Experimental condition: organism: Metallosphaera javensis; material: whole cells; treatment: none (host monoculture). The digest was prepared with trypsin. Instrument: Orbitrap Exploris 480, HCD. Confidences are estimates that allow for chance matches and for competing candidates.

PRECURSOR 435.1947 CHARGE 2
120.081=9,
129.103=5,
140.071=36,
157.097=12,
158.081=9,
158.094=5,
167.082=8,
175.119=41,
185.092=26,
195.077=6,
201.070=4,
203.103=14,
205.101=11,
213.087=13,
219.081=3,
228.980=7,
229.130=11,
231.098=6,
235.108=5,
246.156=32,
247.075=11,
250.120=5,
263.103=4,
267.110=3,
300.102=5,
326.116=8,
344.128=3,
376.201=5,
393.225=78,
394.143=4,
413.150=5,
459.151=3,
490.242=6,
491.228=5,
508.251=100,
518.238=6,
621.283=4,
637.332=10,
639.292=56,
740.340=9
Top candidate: ETMDFAR
Reliability: 99%
Alternative assignments: none
Calculated mass: 868.3749 Da | Intensity explained: 72% | Bonds covered: 6 of 6 | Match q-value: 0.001 | Observed mass: 868.375 Da | Residues whose order the peaks leave open: none
Assignments:
| m/z | ion |
|---|---|
| 175.12 | y1 |
| 246.16 | y2 |
| 393.23 | y3 |
| 508.25 | y4 |
| 639.29 | y5 |
| 740.34 | y6 |
| 231.10 | b2 |
| 158.09 | y1-17 |
| 229.13 | y2-17 |
| 376.20 | y3-17 |
| 490.24 | y4-18 |
| 491.23 | y4-17 |
| 621.28 | y5-18 |
| 213.09 | b2-18 |
| 344.13 | b3-18 |
| 459.15 | b4-18 |
| 203.10 | a2 |
| 219.08 | internal MD-28 |
| 235.11 | internal DF-28 |
| 247.08 | internal MD |
| 263.10 | internal DF |
| 394.14 | internal MDF |
| 120.08 | imm F |